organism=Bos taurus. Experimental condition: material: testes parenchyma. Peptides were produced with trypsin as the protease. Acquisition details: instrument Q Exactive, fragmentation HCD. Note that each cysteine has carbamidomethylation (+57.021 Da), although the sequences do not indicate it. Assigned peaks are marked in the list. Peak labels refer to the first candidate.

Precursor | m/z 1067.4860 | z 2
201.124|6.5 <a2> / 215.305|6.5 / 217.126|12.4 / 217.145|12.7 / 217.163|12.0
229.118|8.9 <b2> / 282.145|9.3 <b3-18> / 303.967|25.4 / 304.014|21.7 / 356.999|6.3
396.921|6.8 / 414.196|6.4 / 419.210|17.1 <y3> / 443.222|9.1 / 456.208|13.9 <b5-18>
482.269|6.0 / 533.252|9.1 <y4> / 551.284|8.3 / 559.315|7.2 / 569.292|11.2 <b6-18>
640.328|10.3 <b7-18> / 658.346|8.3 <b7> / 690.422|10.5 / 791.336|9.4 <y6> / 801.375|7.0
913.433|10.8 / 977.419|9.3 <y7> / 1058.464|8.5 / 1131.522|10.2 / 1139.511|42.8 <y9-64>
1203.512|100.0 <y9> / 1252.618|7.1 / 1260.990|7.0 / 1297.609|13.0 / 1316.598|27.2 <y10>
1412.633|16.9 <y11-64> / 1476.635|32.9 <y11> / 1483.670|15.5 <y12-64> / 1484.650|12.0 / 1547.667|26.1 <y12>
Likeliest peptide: EVASSLACLPEWEENPM[Oxidation]R
Certainty: 0.99
Theoretical neutral mass: 2132.9507 Da | Intensity explained: 62% | Cleavages seen: 9 of 17 | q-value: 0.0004 | Source protein: TRPM8 channel-associated factor 2 (TCAF2, A6QLU7) | Position in protein: 894-911 | Precursor neutral mass: 2132.957 Da